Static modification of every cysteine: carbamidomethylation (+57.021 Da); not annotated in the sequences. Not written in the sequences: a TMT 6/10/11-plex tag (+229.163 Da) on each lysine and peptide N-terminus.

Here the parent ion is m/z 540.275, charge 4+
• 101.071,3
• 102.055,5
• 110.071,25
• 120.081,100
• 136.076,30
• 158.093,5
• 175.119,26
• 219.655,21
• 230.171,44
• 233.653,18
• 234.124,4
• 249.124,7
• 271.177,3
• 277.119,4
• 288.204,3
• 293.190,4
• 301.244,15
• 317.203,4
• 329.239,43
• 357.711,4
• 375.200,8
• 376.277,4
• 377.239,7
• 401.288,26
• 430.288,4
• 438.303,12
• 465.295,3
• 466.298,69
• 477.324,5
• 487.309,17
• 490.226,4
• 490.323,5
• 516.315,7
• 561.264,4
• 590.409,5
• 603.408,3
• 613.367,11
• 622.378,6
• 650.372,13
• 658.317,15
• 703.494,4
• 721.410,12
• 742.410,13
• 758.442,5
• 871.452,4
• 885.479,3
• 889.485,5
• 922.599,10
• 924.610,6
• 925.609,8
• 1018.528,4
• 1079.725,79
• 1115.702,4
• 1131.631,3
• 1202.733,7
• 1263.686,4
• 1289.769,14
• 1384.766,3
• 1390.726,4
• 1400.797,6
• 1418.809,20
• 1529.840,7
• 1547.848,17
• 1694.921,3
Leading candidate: SLGYAYVNFQQPADAER - confident
Theoretical neutral mass: 2157.0694 Da | Bond coverage: 10 of 16 | Observed mass: 2157.071 Da
Fragment annotation:
mz,ion
175.119,y1 +R
375.200,y3 +AE
490.226,y4 +D
561.264,y5 +A
658.317,y6 +P
317.203,b1 +S
430.288,b2 +L
487.309,b3 +G
650.372,b4 +Y
721.410,b5 +A
158.093,y1-NH3
622.378,a4
101.071,Imm-Q
102.055,Imm-E
120.081,Imm-F
136.076,Imm-Y
230.171,whole tag

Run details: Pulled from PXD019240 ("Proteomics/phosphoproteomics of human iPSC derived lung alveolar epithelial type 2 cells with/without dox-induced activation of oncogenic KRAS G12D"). Sample from Homo sapiens. Digestion protease: trypsin. Instrument of acquisition: Q Exactive HF-X. Charge deconvolution was applied to those fragments whose charge was readable.